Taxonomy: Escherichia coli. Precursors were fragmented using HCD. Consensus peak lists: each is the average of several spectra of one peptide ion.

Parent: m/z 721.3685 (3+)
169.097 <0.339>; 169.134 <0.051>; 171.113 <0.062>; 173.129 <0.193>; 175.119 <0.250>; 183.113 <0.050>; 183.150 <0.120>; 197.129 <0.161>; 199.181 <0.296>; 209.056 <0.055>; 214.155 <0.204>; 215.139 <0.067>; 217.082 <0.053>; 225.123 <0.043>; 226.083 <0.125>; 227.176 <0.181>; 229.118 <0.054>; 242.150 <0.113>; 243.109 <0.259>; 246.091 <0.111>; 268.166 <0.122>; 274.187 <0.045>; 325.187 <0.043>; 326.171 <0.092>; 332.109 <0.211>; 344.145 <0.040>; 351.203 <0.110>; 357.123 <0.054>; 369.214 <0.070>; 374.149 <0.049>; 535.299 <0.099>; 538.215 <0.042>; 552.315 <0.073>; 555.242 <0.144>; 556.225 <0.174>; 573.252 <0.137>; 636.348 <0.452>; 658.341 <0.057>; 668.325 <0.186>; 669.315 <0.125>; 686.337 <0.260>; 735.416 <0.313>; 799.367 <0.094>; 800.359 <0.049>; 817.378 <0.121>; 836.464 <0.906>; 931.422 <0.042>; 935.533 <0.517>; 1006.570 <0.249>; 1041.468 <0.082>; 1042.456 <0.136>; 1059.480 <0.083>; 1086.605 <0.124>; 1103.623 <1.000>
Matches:
- QITDDLMNQPAVTVTNFVR: high
Modified residues: none
Bonds covered: 14 of 18
Order not shown by the fragments: Q1-I2, T3-D5, N16-F17
Marked peaks: 169.10 is internal PA, 171.11 is internal AV, 175.12 is y1, 197.13 is internal IT-H2O, 214.16 is a2, 215.14 is internal IT, 217.08 is internal TD, 225.12 is b2-NH3, 229.12 is internal DL, 242.15 is b2, 243.11 is internal NQ, 246.09 is internal MN, 268.17 is internal PAV, 274.19 is y2, 325.19 is b3-H2O, 326.17 is b3-NH3, 332.11 is internal TDD, 344.15 is internal DDL, 369.21 is internal PAVT, 374.15 is internal MNQ, 535.30 is y4, 552.32 is y10²⁺, 555.24 is b5-H2O, 556.23 is b5-NH3, 573.25 is b5, 636.35 is y5, 658.34 is a6, 668.33 is b6-H2O, 669.32 is b6-NH3, 686.34 is b6, 735.42 is y6, 799.37 is b7-H2O, 800.36 is b7-H2O+i, 817.38 is b7, 836.46 is y7, 931.42 is b8, 935.53 is y8, 1006.57 is y9, 1041.47 is b9-H2O, 1042.46 is b9-NH3, 1059.48 is b9, 1086.61 is y10-NH3, 1103.62 is y10